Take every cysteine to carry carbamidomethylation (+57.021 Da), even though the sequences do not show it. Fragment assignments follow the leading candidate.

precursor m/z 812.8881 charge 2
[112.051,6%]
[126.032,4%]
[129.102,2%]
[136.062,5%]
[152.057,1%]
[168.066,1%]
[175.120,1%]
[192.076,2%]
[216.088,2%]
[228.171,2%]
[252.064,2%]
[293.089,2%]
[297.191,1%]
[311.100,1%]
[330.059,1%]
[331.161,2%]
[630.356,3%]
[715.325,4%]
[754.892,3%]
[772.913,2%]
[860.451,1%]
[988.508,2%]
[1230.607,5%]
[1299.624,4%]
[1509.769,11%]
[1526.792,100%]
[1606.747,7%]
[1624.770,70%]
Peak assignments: [(175.120, "y1 +R"), (630.356, "y6"), (860.451, "y8 +TE"), (988.508, "y9 +Q"), (1230.607, "y11 +NQ"), (228.171, "b2 +KV"), (1299.624, "y12-98"), (297.191, "b3-98"), (1624.770, "precursor")]
First choice: KVS[+79.9663]NQQTEGEGVLR, probability 90%
Modifications: phosphorylation on S3 | Elemental formula: C63H110N21O27P | Calculated monoisotopic mass: 1623.7618 Da | Precursor error: -0.1 ppm | Intensity explained: 36% | Cleavages seen: 6 of 13 | Measured neutral mass: 1623.762 Da | Order not fixed by the main ion series: K1-V2, N4-Q5, T7-E8, G9-L13

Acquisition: Sample from Exaiptasia diaphana. Sample details: material: whole anemones; extract: TiO2 phosphopeptide enrichment after high pH fractionation. Digest: trypsin. Note that fragments of known charge are reported as if singly charged.